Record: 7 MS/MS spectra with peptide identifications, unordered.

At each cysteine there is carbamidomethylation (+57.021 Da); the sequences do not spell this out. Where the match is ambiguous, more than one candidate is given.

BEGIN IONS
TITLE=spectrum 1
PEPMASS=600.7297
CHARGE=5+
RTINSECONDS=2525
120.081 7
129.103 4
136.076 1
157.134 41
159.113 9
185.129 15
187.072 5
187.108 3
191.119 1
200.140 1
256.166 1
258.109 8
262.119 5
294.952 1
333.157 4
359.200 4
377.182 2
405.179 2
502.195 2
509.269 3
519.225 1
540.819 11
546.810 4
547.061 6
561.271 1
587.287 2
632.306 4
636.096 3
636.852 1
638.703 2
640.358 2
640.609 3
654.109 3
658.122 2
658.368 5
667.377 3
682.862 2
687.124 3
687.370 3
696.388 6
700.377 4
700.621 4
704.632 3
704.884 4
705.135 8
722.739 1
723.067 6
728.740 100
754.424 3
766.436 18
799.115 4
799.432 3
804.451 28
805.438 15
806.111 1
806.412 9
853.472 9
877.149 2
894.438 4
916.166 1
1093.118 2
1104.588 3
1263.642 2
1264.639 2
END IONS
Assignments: [(540.819, "y10++"), (667.377, "y18+++"), (696.388, "y19+++"), (728.740, "y20+++"), (766.436, "y21+++"), (804.451, "y22+++"), (853.472, "y23+++"), (877.149, "y24+++"), (185.129, "b2"), (256.166, "b3"), (157.134, "a2"), (187.072, "internal-AD"), (258.109, "internal-ADA"), (262.119, "internal-FN"), (333.157, "internal-AFN"), (405.179, "internal-ADAF"), (120.081, "imm F")]
Potential peptides:
#1 AIADAFNLPSSHLRPITDSPVLGAQRPR - 90%
Organism: Homo sapiens

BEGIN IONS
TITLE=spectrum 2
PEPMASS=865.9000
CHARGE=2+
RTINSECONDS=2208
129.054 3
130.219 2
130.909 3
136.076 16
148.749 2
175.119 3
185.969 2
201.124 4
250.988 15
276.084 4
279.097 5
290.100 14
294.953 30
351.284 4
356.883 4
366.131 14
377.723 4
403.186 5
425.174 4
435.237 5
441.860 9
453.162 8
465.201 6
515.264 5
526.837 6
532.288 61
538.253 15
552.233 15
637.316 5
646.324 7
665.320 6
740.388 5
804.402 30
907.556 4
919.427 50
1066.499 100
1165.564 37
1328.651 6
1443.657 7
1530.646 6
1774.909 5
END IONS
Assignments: [(175.119, "y1"), (435.237, "y3"), (532.288, "y4"), (646.324, "y5"), (804.402, "y7"), (919.427, "y8"), (1066.499, "y9"), (1165.564, "y10"), (1443.657, "y12"), (201.124, "b2"), (403.186, "b4"), (665.320, "b6"), (515.264, "y4-NH3"), (279.097, "internal-DY"), (290.100, "internal-SSD"), (366.131, "internal-SDY"), (453.162, "internal-SSDY"), (465.201, "internal-SDYV"), (136.076, "imm Y")]
Potential peptides:
#1 ISSDYVFDGTNPPYR - 90%
Organism: Homo sapiens

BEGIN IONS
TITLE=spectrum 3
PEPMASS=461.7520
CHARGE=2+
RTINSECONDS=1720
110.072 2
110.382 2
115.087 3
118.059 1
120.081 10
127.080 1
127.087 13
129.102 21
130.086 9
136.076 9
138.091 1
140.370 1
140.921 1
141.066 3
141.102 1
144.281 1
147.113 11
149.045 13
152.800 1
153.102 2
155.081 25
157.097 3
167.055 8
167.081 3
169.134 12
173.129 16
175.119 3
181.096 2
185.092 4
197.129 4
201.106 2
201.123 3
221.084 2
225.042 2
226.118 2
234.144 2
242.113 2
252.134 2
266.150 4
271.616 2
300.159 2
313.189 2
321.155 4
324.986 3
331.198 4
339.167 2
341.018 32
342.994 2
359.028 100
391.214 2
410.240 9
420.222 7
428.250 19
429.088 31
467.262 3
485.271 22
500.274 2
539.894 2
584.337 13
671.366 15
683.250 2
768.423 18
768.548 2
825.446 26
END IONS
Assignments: [(147.113, "y1"), (234.144, "y2"), (331.198, "y3"), (428.250, "y4"), (485.271, "y5"), (584.337, "y6"), (671.366, "y7"), (768.423, "y8"), (825.446, "y9"), (155.081, "b2"), (252.134, "b3"), (339.167, "b4"), (129.102, "y1-H2O"), (130.086, "y1-NH3"), (313.189, "y3-H2O"), (410.240, "y4-H2O"), (467.262, "y5-H2O"), (321.155, "b4-H2O"), (420.222, "b5-H2O"), (127.087, "a2"), (242.113, "internal-GPS")]
Potential peptides:
#1 PGPSVGPPSK - 99%
Organism: Homo sapiens

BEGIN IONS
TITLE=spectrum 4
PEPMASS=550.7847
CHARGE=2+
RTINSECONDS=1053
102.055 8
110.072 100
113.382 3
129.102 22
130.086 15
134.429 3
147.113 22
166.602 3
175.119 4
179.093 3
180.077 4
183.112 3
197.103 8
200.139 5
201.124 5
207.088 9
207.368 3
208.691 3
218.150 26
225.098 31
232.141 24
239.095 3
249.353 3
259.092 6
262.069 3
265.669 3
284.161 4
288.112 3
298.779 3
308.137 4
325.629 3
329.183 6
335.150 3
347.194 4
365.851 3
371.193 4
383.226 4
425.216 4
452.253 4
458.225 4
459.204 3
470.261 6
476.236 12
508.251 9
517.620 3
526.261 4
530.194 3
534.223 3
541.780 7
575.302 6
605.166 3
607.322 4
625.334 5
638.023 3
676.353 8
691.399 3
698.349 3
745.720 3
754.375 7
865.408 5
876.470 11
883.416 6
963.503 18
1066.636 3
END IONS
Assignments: [(147.113, "y1"), (218.150, "y2"), (347.194, "y3"), (476.236, "y4"), (575.302, "y5"), (676.353, "y6"), (876.470, "y8"), (963.503, "y9"), (225.098, "b2"), (425.216, "b4"), (526.261, "b5"), (625.334, "b6"), (754.375, "b7"), (883.416, "b8"), (129.102, "y1-H2O"), (130.086, "y1-NH3"), (200.139, "y2-H2O"), (201.124, "y2-NH3"), (329.183, "y3-H2O"), (458.225, "y4-H2O"), (459.204, "y4-NH3"), (207.088, "b2-H2O"), (308.137, "b3-H2O"), (508.251, "b5-H2O"), (607.322, "b6-H2O"), (865.408, "b8-H2O"), (197.103, "a2"), (541.780, "prec-H2O++"), (259.092, "internal-EE"), (102.055, "imm E"), (110.072, "imm H")]
Potential peptides:
#1 HSTVTVEEAK - 99%
Organism: Homo sapiens

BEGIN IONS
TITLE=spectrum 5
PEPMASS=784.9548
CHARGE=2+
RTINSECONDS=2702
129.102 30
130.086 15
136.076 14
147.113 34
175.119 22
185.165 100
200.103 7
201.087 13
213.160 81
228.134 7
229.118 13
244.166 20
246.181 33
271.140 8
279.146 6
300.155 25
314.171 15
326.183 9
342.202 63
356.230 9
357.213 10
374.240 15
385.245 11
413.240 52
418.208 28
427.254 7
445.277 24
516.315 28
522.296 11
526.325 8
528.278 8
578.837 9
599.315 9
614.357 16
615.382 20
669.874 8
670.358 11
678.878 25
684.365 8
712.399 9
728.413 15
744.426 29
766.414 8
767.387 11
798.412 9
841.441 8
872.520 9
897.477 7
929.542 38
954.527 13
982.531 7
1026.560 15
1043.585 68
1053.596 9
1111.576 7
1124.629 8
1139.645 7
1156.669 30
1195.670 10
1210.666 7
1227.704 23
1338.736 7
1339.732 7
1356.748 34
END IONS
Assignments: [(147.113, "y1"), (246.181, "y2"), (374.240, "y3"), (445.277, "y4"), (516.315, "y5"), (615.382, "y6"), (744.426, "y7"), (872.520, "y8"), (929.542, "y9"), (1043.585, "y10"), (522.296, "y10++"), (1156.669, "y11"), (578.837, "y11++"), (1227.704, "y12"), (614.357, "y12++"), (1356.748, "y13"), (678.878, "y13++"), (728.413, "y14++"), (213.160, "b2"), (342.202, "b3"), (413.240, "b4"), (526.325, "b5"), (954.527, "b9"), (1053.596, "b10"), (1124.629, "b11"), (1195.670, "b12"), (129.102, "y1-H2O"), (130.086, "y1-NH3"), (356.230, "y3-H2O"), (357.213, "y3-NH3"), (1026.560, "y10-NH3"), (1139.645, "y11-NH3"), (1338.736, "y13-H2O"), (1339.732, "y13-NH3"), (669.874, "y13-H2O++"), (185.165, "a2"), (385.245, "a4"), (200.103, "internal-AQ"), (201.087, "internal-EA"), (228.134, "internal-LN"), (229.118, "internal-VE"), (271.140, "internal-AAQ"), (300.155, "internal-VEA"), (314.171, "internal-EAL")]
Potential peptides:
#1 IVEALNGKEVAAQVK - 99%
Organism: Homo sapiens

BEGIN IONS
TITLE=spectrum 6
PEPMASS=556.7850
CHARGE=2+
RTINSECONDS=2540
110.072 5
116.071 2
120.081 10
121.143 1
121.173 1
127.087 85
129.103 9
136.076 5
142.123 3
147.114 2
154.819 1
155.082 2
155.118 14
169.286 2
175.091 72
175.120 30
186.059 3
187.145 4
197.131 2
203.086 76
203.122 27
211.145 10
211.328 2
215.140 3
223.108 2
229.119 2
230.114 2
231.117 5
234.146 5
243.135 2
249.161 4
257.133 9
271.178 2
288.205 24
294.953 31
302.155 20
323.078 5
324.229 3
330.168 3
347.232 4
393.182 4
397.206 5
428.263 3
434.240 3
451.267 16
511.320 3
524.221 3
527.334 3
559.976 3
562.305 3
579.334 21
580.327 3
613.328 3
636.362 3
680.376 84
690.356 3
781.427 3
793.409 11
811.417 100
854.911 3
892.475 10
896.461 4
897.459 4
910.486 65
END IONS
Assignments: [(175.120, "y1"), (288.205, "y2"), (451.267, "y3"), (680.376, "y5"), (811.417, "y6"), (910.486, "y7"), (203.086, "b2"), (302.155, "b3"), (271.178, "y2-NH3"), (434.240, "y3-NH3"), (562.305, "y4-NH3"), (793.409, "y6-H2O"), (397.206, "y6-H2O++"), (892.475, "y7-H2O"), (175.091, "a2"), (203.122, "internal-MV-CO"), (230.114, "internal-TQ"), (231.117, "internal-MV"), (393.182, "internal-TQY"), (524.221, "internal-MTQY"), (136.076, "imm Y")]
Potential peptides:
#1 AMVMTQYIR - 99%
Organism: Homo sapiens

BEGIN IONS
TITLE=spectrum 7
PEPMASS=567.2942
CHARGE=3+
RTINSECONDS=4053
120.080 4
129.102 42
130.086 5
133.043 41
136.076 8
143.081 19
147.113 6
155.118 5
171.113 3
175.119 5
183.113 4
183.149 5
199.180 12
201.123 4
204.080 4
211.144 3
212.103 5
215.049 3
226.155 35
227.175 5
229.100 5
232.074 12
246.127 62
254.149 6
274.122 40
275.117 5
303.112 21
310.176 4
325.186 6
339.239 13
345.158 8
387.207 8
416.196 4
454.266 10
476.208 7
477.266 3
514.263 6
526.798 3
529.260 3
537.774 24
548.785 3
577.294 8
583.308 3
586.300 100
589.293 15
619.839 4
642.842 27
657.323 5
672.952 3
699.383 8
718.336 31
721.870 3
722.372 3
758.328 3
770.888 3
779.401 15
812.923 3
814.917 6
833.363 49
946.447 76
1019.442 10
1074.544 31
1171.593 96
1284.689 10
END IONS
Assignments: [(476.208, "y4"), (589.293, "y5"), (718.336, "y6"), (833.363, "y7"), (946.447, "y8"), (1074.544, "y9"), (537.774, "y9++"), (1171.593, "y10"), (586.300, "y10++"), (1284.689, "y11"), (642.842, "y11++"), (699.383, "y12++"), (779.401, "y13++"), (814.917, "y14++"), (143.081, "b2"), (303.112, "b3"), (416.196, "b4"), (812.923, "b14++"), (529.260, "y9-NH3++"), (577.294, "y10-H2O++"), (770.888, "y13-NH3++"), (275.117, "a3"), (183.149, "internal-LP-CO"), (199.180, "internal-LL-CO"), (204.080, "internal-AC-CO"), (211.144, "internal-LP"), (226.155, "internal-PK"), (227.175, "internal-LL"), (232.074, "internal-AC"), (246.127, "internal-CL-CO"), (274.122, "internal-CL"), (339.239, "internal-LPK"), (345.158, "internal-ACL"), (387.207, "internal-CLL"), (454.266, "internal-PKLD"), (514.263, "internal-DELR"), (583.308, "internal-PKLDE"), (133.043, "imm C(cam)")]
Potential peptides:
#1 AACLLPKLDELRDEG - 99%
Organism: Homo sapiens

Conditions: The specimen is from Homo sapiens. Fragmentation technique: HCD.